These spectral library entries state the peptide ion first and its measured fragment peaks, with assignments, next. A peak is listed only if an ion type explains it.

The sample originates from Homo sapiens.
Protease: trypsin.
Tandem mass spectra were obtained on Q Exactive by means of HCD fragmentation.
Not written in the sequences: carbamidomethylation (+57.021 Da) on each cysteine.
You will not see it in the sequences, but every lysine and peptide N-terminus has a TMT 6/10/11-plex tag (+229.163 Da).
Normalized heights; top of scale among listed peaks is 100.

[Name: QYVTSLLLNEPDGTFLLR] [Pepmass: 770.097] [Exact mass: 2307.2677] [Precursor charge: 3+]
{1274.673, 6} [y11]
{1257.649, 9} [y11-NH3]
{1161.591, 27} [y10]
{1147.691, 5} [b8]
{1144.567, 11} [y10-NH3]
{1047.549, 8} [y9]
{1034.610, 31} [b7]
{921.525, 62} [b6]
{918.505, 100} [y8]
{903.516, 42} [b6-H2O]
{893.530, 14} [a6]
{821.452, 21} [y7]
{808.441, 88} [b5]
{790.430, 77} [b5-H2O]
{780.447, 9} [a5]
{721.409, 30} [b4]
{706.425, 97} [y6]
{703.399, 15} [b4-H2O]
{620.361, 40} [b3]
{592.366, 6} [a3]
{548.357, 12} [y4]
{521.293, 58} [b2]
{493.297, 7} [a2]
{459.755, 5} [y8^2]
{401.288, 8} [y3]
{371.156, 5} [internal PDGT]
{358.229, 32} [b1]
{330.234, 7} [a1]
{306.145, 5} [internal GTF]
{288.203, 10} [y2]
{288.134, 7} [internal GTF-H2O]
{271.177, 5} [y2-NH3]
{270.108, 7} [internal PDG]
{244.093, 11} [internal NE]
{230.170, 18} [whole tag]
{228.134, 10} [internal LN]
{227.176, 7} [internal LL]
{226.082, 10} [internal NE-H2O]
{213.087, 6} [internal PD]
{199.181, 8} [internal LL-CO]
{185.092, 6} [internal PD-CO]
{175.119, 28} [y1]
{158.092, 5} [y1-NH3]
{136.076, 7} [immonium Y]
{120.081, 12} [immonium F]
END
Certainty: 99%

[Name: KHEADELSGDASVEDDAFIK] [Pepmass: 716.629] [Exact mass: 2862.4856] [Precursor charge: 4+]
{1079.026, 5} [b16^2]
{1066.563, 5} [y7]
{1039.595, 4} [b5]
{937.518, 8} [y6]
{899.475, 5} [b13^2]
{890.967, 5} [b13-NH3^2]
{849.939, 25} [b12^2]
{840.932, 76} [b12-H2O^2]
{822.491, 9} [y5]
{806.422, 38} [b11^2]
{770.903, 100} [b10^2]
{761.895, 6} [b10-H2O^2]
{713.388, 13} [b9^2]
{707.467, 15} [y4]
{704.384, 5} [b9-H2O^2]
{684.874, 7} [b8^2]
{675.873, 17} [b8-H2O^2]
{641.363, 29} [b7^2]
{636.428, 46} [y3]
{587.428, 7} [b1]
{584.821, 59} [b6^2]
{566.962, 4} [b12^3]
{520.300, 41} [b5^2]
{514.271, 10} [b10^3]
{489.360, 84} [y2]
{462.787, 7} [b4^2]
{456.921, 3} [b8^3]
{427.911, 3} [b7^3]
{427.268, 10} [b3^2]
{376.275, 97} [y1]
{362.747, 5} [b2^2]
{360.103, 6} [internal EDD]
{342.094, 11} [internal EDD-H2O]
{302.097, 3} [internal DDA]
{260.087, 3} [internal SGD]
{231.061, 4} [internal DD]
{230.170, 31} [whole tag]
{229.118, 6} [internal VE]
{120.081, 18} [immonium F]
END
Certainty: 99%

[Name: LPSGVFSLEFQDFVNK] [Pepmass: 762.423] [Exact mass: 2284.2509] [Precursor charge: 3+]
{1159.655, 26} [b9]
{1131.662, 4} [a9]
{1126.607, 5} [y7]
{1030.611, 13} [b8]
{1012.602, 6} [b8-H2O]
{1002.615, 6} [a8]
{979.538, 10} [y6]
{962.516, 5} [y6-NH3]
{917.530, 42} [b7]
{899.520, 34} [b7-H2O]
{889.538, 4} [a7]
{851.483, 38} [y5]
{830.497, 27} [b6]
{802.504, 8} [a6]
{736.456, 34} [y4]
{683.429, 84} [b5]
{655.434, 21} [a5]
{589.387, 49} [y3]
{584.361, 49} [b4]
{566.349, 5} [b4-H2O]
{527.341, 5} [b3]
{490.319, 100} [y2]
{473.292, 15} [y2-NH3]
{391.161, 15} [internal FQD]
{376.276, 44} [y1]
{343.254, 44} [b1]
{341.182, 7} [internal PSGV]
{330.166, 8} [internal SLE]
{315.260, 17} [a1]
{276.134, 12} [internal FQ]
{263.102, 4} [internal DF]
{244.093, 14} [internal QD]
{243.134, 9} [internal LE]
{235.108, 10} [internal FS]
{230.170, 76} [whole tag]
{217.097, 16} [internal FS-H2O]
{201.123, 10} [internal SL]
{173.129, 10} [internal SL-CO]
{120.081, 89} [immonium F]
END
Certainty: 99%

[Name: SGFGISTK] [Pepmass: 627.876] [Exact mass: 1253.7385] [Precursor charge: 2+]
{938.552, 8} [y7]
{881.530, 3} [y6]
{778.429, 4} [b6]
{734.460, 10} [y5]
{618.872, 3} [p-H2O^2]
{578.313, 16} [b4]
{564.356, 24} [y3]
{521.293, 13} [b3]
{493.298, 7} [a3]
{477.323, 10} [y2]
{376.276, 28} [y1]
{374.223, 10} [b2]
{317.203, 4} [b1]
{289.207, 9} [a1]
{230.170, 100} [whole tag]
{120.081, 3} [immonium F]
END
Certainty: 99%